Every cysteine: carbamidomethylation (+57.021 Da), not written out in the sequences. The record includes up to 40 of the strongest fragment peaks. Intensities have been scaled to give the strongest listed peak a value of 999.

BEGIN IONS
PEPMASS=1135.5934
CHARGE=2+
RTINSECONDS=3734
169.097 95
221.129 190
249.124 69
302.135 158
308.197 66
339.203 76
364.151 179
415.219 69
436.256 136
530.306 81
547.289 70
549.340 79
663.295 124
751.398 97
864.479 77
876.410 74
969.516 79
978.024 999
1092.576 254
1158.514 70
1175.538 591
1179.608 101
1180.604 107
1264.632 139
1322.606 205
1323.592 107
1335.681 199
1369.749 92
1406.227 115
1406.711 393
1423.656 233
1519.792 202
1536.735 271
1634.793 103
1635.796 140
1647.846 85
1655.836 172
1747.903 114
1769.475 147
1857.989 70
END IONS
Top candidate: SVEPPLQIAAEPISWSYLNR
Certainty: probable
Precursor error: -0.9 ppm; Species: Synechocystis sp.; Stretches of unproven order: S1-E3, P5-L6, E11-R20
Fragment ions: {"169.10": "b(2)-H2O", "308.20": "int. PPL", "339.20": "int. PLQ", "436.26": "int. PPLQ", "549.34": "int. PPLQI", "751.40": "b(7)", "864.48": "b(8)", "969.52": "y(17)-NH3++", "978.02": "y(17)++", "1264.63": "y(10)", "1335.68": "y(11)", "1406.71": "y(12)", "1519.79": "y(13)", "1647.85": "y(14)", "1857.99": "y(16)"}

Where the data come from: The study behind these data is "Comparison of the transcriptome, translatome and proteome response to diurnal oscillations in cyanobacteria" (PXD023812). Source organism: Synechocystis sp. PCC 6803 substr. GT-I. Cleaved with trypsin. Instrument used: Q Exactive HF. Fragmentation used: HCD.